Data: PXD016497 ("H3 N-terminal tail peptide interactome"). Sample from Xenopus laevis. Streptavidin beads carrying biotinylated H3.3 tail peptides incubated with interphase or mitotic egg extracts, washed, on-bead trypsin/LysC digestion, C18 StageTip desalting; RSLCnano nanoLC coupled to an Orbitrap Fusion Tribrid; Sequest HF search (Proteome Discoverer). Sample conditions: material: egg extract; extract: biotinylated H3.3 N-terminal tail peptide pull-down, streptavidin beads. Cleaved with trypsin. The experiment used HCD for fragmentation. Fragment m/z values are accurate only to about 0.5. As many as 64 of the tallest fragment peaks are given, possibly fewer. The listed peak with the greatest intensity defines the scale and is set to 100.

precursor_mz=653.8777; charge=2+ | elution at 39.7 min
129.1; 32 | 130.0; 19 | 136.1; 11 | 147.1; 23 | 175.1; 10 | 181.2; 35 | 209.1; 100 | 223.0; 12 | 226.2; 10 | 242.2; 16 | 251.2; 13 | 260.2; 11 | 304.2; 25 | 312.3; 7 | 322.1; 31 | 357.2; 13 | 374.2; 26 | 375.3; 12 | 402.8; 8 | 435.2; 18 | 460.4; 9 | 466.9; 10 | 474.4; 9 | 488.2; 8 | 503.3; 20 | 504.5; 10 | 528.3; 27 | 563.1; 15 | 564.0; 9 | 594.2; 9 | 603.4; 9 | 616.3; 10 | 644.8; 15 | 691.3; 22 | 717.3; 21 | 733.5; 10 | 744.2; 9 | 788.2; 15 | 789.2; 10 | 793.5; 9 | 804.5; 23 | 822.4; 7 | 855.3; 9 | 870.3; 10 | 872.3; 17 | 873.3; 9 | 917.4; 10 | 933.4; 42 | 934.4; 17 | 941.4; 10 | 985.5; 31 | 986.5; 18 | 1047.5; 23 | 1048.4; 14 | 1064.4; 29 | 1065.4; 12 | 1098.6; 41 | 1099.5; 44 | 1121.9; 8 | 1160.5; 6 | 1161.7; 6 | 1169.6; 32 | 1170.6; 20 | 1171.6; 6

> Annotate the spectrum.
* 147.1 = y1 +K
* 260.2 = y2 +I
* 374.2 = y3 +N
* 503.3 = y4 +E
* 616.3 = y5 +L
* 872.3 = y7 +QQ
* 985.5 = y8 +L
* 1098.6 = y9 +I
* 1169.6 = y10 +A
* 209.1 = b2 +HA
* 322.1 = b3 +I
* 435.2 = b4 +L
* 563.1 = b5 +Q
* 691.3 = b6 +Q
* 804.5 = b7 +L
* 402.8 = b7^2+
* 933.4 = b8 +E
* 1047.5 = b9 +N
* 1160.5 = b10 +I
* 129.1 = y1-H2O
* 242.2 = y2-H2O
* 304.2 = b3-H2O
* 181.2 = a2
* 644.8 = p-H2O^2+
* 873.3 = y7 iso1
* 934.4 = b8 iso1
* 986.5 = y8 iso1
* 1048.4 = b9 iso1
* 1170.6 = y10 iso1

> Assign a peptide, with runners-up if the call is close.
HAILQQLENIK
Reliability: 99%
Could also be: none

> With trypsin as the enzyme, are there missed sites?
It has none.

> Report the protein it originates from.
Large ribosomal subunit protein uL4B (rpl4-b, P02385), residues 342 to 352 (shared; other genes: 1).